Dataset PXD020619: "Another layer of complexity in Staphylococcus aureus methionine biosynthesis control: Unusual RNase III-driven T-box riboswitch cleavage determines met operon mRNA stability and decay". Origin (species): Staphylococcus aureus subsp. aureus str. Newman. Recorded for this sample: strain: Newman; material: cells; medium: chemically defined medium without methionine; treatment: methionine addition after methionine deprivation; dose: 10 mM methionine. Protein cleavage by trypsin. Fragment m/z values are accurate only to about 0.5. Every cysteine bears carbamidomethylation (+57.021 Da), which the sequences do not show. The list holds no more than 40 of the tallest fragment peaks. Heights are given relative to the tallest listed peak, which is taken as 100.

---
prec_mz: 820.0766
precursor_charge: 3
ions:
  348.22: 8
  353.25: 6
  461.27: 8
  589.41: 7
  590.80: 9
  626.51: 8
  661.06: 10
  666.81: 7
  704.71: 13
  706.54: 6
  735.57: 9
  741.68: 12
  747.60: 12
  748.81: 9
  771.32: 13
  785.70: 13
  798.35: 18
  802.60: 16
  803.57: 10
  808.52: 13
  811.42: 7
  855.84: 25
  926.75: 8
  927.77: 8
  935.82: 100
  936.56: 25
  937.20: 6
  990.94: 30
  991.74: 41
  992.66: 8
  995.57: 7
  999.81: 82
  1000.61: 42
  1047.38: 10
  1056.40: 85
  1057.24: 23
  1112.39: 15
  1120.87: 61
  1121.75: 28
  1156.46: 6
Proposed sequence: FAELQCDETLANTYNHAILVK(+8)
Match confidence: 99%
Chemical formula: C102[13C]6H168N26[15N]2O35S; Theoretical neutral mass: 2457.2090 Da; Explained intensity: 59%; Bond coverage: 10 of 20; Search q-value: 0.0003; Protein: Putative glycosyltransferase TagX (tagX, Q99VX6); Location: 168-188; Protein's organism: Staphylococcus aureus; Precursor neutral mass: 2457.208 Da; Order not shown by the fragments: E8-L10, N12-Y14, N15-K21
Annotated peaks: b3 348.22, b4 461.27, b5 589.41, y10++ 590.80, y11++ 626.51, y17+++ 666.81, y18+++ 704.71, b13++ or y19+++ 747.60, y20+++ 771.32, y14++ 798.35, y7 802.60, y7 isotope 803.57, y15++ 855.84, y16++ 935.82, y17++ 999.81, y18++ 1056.40, y19++ 1120.87, y20++ 1156.46